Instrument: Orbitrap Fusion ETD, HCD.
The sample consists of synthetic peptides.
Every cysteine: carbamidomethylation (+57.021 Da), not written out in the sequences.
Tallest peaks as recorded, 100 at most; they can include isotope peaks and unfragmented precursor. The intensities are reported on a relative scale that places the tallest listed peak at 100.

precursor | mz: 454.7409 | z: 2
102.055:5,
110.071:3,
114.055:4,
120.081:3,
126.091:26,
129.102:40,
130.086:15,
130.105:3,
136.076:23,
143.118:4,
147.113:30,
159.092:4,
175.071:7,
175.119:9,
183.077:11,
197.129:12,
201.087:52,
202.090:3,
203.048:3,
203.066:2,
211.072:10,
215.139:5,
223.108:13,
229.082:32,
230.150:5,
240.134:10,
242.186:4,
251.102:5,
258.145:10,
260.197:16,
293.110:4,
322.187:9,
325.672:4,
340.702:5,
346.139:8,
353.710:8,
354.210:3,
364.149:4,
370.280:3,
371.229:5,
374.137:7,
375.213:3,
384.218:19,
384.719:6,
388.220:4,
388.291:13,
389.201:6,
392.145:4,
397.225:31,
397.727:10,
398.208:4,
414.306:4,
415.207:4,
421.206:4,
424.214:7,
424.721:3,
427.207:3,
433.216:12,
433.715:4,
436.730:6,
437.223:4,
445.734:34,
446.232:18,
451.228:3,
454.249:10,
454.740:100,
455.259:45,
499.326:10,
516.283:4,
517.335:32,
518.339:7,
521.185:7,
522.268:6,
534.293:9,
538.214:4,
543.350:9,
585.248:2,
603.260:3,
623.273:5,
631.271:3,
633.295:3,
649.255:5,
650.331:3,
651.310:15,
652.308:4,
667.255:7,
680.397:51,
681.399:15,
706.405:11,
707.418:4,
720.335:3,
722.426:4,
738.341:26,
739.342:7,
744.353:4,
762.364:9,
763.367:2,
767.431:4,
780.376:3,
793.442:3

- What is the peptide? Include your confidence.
  [Delta:H(2)C(2)]-DSYEKLK
Assignment confidence: 0.85

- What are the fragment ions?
    454.740 precursor++
  201.087 a2
  680.397 y5
  129.102 y1-H2O
  445.734 precursor-H2O++
  229.082 b2
  517.335 y4
  147.113 y1
  136.076 imm Y
  384.218 y6++
  446.232 precursor-H2O++ iso1
  260.197 y2
  681.399 y5 iso1
  130.086 y1-NH3
  388.291 y3
  223.108 internal-SY-CO
  499.326 y4-H2O
  258.145 internal-EK
  211.072 b2-H2O
  240.134 internal-EK-H2O
  534.293 internal-YEKL
  762.364 b6
  374.137 b3-H2O
  521.185 b4
  518.339 y4 iso1
  384.719 y6++ iso1
  230.150 internal-EK-CO
  340.702 y5++
  102.055 imm E
  371.229 internal-EKL
  251.102 internal-SY
  392.145 b3
  242.186 y2-H2O
  421.206 internal-YEK
  744.353 b6-H2O
  767.431 y6
  364.149 a3
  114.055 a1
  631.271 b5-H2O
  375.213 y6-H2O++
  202.090 a2 iso1
  370.280 y3-H2O
  130.105 y1-H2O iso1
  763.367 b6 iso1

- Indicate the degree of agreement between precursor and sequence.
  A theoretical m/z of 454.7398 puts the error at +2.4 ppm.